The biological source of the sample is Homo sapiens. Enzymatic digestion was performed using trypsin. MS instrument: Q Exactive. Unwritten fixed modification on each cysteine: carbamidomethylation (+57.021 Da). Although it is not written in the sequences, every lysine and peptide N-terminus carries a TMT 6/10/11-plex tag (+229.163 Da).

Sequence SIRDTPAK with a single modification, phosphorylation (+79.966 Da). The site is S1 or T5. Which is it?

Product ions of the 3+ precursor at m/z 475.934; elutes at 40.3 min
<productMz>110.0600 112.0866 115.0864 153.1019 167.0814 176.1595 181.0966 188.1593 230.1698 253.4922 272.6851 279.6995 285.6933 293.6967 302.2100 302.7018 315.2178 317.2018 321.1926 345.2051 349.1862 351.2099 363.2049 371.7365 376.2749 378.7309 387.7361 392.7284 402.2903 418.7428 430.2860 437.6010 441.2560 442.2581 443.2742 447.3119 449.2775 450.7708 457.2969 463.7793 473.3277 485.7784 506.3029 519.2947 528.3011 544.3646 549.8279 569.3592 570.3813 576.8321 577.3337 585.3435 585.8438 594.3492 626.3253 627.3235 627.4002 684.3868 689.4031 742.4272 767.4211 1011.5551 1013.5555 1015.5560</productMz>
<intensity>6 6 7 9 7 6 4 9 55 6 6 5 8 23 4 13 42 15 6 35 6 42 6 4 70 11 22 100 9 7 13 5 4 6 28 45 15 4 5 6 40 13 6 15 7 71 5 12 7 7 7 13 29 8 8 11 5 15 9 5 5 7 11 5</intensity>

b3²⁺ at 293.6967, b1 at 317.2018 and b4²⁺ at 351.2099: consistent with T5, not with S1. The site of modification is T5; the peptide is SIRDT(ph)PAK.

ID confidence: very strong, 99%
Peak identities:
b5-H3PO4²⁺	392.7284
y3	544.3646
y1	376.2749
whole tag	230.1698
y2	447.3119
b4²⁺	351.2099
p-H3PO4³⁺	443.2742
b3²⁺	293.6967
b4-NH3	684.3868
b1	317.2018
b2	430.2860
b3-NH3	569.3592
a2	402.2903
y3²⁺	272.6851
Imm-R-NH3	112.0866
y4-H3PO4	627.4002
y5-H3PO4	742.4272
b6-H3PO4²⁺	441.2560